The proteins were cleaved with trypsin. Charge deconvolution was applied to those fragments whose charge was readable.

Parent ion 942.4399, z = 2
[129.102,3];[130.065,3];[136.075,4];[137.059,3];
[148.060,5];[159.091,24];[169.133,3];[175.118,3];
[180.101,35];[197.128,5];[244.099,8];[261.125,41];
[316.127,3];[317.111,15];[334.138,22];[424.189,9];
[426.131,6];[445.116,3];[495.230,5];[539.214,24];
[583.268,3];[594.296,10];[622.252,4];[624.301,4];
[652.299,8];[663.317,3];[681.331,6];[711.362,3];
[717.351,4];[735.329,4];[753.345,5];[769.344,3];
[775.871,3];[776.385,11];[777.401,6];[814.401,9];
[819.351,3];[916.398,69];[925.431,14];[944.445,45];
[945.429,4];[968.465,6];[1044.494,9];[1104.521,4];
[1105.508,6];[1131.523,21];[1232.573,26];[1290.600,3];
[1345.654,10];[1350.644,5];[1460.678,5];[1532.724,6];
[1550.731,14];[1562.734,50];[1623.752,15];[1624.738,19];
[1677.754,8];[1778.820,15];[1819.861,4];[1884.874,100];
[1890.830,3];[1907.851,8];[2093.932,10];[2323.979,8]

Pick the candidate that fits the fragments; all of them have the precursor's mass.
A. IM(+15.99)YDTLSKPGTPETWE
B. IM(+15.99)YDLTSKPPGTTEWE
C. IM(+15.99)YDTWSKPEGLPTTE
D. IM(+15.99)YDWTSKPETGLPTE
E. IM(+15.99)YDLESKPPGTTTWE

IM(+15.99)YDLTSKPPGTTEWE, candidate B.

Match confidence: near certain, 99%
Peak labels: Y immonium = 136.08, y1+ = 148.06, W immonium = 159.09, b2-CH4SO+ = 197.13, b2+ = 261.13, y2-H2O+ = 316.13, y2+ = 334.14, b3+ = 424.19, int M(+15.99)YD = 426.13, b4+ = 539.21, int PPGTTE = 583.27, a5+ = 624.30, b5+ = 652.30, b6-H2O+ = 735.33, b6+ = 753.35, b14++ = 775.87, y7+ = 819.35, y8+ = 916.40, b8+ = 968.47, y9+ = 1044.49, y10+ = 1131.52, y11+ = 1232.57, y12+ = 1345.65, y13+ = 1460.68, b14-H2O+ = 1532.72, b14+ = 1550.73, y14+ = 1623.75